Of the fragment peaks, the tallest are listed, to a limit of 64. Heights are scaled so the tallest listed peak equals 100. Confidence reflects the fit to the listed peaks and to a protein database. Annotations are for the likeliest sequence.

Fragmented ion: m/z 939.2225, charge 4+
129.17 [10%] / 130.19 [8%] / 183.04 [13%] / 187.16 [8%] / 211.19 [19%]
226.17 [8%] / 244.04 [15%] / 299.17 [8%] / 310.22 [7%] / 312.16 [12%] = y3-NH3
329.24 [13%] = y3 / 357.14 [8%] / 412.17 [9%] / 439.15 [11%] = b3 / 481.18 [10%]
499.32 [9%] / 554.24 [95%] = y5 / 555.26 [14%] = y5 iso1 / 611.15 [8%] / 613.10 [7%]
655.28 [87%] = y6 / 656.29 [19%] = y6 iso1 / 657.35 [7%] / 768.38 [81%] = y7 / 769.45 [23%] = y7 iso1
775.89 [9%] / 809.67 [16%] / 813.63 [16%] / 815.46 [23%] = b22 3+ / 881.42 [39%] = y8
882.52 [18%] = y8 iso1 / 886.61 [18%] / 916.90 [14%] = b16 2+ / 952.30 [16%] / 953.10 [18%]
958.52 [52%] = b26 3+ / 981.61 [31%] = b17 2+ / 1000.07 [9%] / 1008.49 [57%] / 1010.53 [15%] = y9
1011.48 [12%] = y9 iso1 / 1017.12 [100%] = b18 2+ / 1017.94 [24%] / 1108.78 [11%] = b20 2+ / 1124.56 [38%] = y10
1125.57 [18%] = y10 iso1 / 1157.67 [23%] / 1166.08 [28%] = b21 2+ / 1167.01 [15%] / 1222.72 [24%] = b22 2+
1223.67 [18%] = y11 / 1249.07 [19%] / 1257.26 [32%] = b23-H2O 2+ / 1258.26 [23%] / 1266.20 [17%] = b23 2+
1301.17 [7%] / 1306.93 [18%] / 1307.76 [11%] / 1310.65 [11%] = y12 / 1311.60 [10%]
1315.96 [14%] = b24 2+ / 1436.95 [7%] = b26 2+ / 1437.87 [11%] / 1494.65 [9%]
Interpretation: QFYHSIQDLSGGSRQQEAPSNLSVNELLTPQGPR, probability 0.99
Mods: none; Chemical formula: C161H253N49O55; Calculated monoisotopic mass: 3752.8507 Da; Mass error: +2.7 ppm; Share of listed intensity explained: 65%; Protein match: non-specific serine/threonine protein kinase (Araf, Q8CAD1); Residues: 153-186; Observed mass: 3752.861 Da

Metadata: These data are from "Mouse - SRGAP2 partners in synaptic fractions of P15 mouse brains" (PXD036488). The sample comes from Mus musculus. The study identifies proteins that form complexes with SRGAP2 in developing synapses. Experimental condition: strain: Swiss; material: brain synaptic membrane fraction; time: postnatal day 15; extract: co-immunoprecipitation, on-bead tryptic digest. Protease for the digest: trypsin. Recorded with HCD fragmentation (instrument: Orbitrap Fusion). MS2 resolution: low (0.5 m/z tolerance).